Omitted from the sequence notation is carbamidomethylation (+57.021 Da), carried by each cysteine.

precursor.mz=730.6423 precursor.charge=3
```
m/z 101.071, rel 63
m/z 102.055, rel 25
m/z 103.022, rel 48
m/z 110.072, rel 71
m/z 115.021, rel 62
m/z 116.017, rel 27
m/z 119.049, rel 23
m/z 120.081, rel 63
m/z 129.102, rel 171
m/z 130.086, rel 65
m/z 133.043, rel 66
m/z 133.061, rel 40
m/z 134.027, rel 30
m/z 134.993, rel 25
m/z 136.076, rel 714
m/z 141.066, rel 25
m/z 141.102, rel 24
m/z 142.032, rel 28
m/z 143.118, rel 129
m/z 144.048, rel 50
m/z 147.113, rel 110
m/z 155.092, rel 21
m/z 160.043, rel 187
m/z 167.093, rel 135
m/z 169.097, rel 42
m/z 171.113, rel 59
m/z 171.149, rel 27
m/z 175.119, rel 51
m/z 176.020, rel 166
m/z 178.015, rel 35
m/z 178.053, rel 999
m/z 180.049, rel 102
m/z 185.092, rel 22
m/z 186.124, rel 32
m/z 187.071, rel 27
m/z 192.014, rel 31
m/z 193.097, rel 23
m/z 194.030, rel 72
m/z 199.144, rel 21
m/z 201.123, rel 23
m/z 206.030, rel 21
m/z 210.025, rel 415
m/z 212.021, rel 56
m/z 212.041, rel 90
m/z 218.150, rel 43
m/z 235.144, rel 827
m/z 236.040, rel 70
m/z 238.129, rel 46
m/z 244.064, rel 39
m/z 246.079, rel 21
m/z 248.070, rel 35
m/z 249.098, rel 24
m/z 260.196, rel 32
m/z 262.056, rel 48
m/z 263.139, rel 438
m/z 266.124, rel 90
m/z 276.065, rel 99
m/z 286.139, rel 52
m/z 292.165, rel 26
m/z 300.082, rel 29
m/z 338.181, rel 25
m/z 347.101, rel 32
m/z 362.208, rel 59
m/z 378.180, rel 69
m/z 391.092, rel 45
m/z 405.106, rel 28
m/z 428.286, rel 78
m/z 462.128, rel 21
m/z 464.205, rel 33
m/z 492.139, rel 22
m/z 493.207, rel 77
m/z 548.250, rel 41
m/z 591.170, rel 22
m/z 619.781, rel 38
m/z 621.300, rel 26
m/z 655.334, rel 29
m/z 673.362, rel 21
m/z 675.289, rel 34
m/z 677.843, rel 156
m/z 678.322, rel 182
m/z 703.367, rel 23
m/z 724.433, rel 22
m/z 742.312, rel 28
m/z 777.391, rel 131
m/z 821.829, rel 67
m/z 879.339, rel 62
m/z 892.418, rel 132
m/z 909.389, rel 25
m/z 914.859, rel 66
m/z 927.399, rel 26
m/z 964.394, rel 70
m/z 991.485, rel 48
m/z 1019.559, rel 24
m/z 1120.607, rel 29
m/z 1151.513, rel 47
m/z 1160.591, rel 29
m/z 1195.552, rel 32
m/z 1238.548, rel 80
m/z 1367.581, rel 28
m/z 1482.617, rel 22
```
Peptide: YVVADCDESCVDVGKDCAK
Conf.: 99%
PTMs: only the fixed ones
Calculated monoisotopic mass: 2188.9075 Da
Precursor error: -1.1 ppm
Share of listed intensity explained: 51%
Backbone bonds with an ion: 17 of 18
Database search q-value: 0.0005
Residues whose order the peaks leave open: Y1-V2
Matched peaks: 235.144 is a2, 136.076 is imm Y, 263.139 is b2, 678.322 is y6, 129.102 is y1-H2O, 892.418 is y8, 777.391 is y7, 143.118 is internal-VA-CO, 147.113 is y1, 276.065 is internal-DC, 1238.548 is y11, 493.207 is y4, 964.394 is y17++, 378.180 is y3, 821.829 is y14++, 133.043 is imm C(cam), 914.859 is y16++, 130.086 is y1-NH3, 879.339 is y15++, 171.113 is internal-VA, 362.208 is b3, 286.139 is internal-VAD, 991.485 is y9, 1151.513 is y10, 391.092 is internal-DCD, 218.150 is y2, 619.781 is y11++, 248.070 is internal-SC, 675.289 is y12-H2O++, 186.124 is internal-GK, 347.101 is internal-ADC, 1367.581 is y12, 405.106 is internal-CDE, 187.071 is internal-AD, 171.149 is internal-VV-CO, 621.300 is y5, 102.055 is imm E, 201.123 is y2-NH3, 492.139 is internal-CDES, 1482.617 is y13, 462.128 is internal-ADCD, 199.144 is internal-VV

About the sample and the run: Organism(s): Macrostomum lignano. Enzymatic digestion was performed using trypsin. Instrument and fragmentation method: Q Exactive, HCD.